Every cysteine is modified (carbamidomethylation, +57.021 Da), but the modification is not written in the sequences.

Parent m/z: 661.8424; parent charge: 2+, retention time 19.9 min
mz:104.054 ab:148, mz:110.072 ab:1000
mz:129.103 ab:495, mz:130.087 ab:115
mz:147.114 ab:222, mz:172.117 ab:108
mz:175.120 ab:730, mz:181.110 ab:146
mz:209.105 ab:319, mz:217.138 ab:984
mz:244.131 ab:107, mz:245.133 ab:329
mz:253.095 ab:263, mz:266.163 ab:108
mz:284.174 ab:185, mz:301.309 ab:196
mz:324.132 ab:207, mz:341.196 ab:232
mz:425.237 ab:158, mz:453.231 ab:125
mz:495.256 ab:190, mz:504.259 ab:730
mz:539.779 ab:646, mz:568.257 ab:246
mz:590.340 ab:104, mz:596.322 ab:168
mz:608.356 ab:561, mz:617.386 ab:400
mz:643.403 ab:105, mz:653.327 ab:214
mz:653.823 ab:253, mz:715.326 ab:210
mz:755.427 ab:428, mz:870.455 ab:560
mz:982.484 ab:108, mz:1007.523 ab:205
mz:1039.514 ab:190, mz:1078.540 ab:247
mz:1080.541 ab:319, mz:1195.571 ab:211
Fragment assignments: imm. M = 104.054; imm. H = 110.072; y1-H2O = 129.103; y1-NH3 = 130.087; y1 = 147.114; int AH-CO = 181.110; int AH = 209.105; a2 = 217.138; b2 = 245.133; int HD = 253.095; y2-H2O = 266.163; y2 = 284.174; int AHD = 324.132; y3 = 341.196; a4 = 425.237; b4 = 453.231; y9-H2O++ = 495.256; y9++ = 504.259; y10++ = 539.779; b5 = 568.257; y11++ = 596.322; y6 = 608.356; parent-NH3++ = 653.327; parent-NH3++ 13C = 653.823; b6 = 715.326; y7 = 755.427; y8 = 870.455; b9 = 982.484; y9 = 1007.523; b10 = 1039.514; y10 = 1078.540
Possible sequences:
- MIAHDFPGIGHK, 99%
Molecular formula: C60H91N17O15S
Monoisotopic mass: 1321.6601 Da
Bond coverage: 9 of 11
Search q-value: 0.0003
From protein: Interstitial collagenase (MMP1, P03956)
Residues: 414-425
Organism: Homo sapiens
Precursor neutral mass: 1321.670 Da
Order taken from the database: P7-I9

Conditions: Sampled organism(s): Homo sapiens. The digestion used trypsin. The measurements used Q Exactive HF-X as the mass spectrometer and HCD for fragmentation.